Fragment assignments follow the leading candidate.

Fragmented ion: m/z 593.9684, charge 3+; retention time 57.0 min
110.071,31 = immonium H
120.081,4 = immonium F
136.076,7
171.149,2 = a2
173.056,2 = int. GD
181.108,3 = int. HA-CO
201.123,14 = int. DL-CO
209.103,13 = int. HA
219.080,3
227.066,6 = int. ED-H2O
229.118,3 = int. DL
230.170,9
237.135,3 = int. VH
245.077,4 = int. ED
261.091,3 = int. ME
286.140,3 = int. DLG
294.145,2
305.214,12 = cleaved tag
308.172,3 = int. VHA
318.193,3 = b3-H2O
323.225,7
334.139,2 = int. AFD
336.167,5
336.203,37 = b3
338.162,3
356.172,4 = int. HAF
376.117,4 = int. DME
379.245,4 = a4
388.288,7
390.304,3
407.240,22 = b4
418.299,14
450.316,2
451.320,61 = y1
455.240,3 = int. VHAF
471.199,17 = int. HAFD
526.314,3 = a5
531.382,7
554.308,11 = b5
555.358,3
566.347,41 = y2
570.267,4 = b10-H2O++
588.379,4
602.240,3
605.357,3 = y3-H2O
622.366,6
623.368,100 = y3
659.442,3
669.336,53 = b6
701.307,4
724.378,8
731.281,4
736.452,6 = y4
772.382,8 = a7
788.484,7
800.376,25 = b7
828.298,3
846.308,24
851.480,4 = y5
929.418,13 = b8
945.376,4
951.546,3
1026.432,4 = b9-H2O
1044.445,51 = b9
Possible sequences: {"VVHAFDMEDLGDK(+304.21)": "near certain, 99%"}
Modified residues: a TMTpro tag on K13
Monoisotopic mass: 1778.8834 Da
Error: -0.0 ppm
Intensity explained: 80%
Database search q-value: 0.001
Source protein: CDGSH iron-sulfur domain-containing protein 1 (Cisd1, B0K020)
Residues: 56-68
Protein's organism: Rattus norvegicus
Order not fixed by the main ion series: V1-H3

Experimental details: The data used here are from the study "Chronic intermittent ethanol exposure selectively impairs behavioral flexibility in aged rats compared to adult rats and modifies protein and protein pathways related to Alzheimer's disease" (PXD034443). Organism: Rattus norvegicus. The peptides result from digestion with trypsin. Spectra were acquired on Q Exactive HF.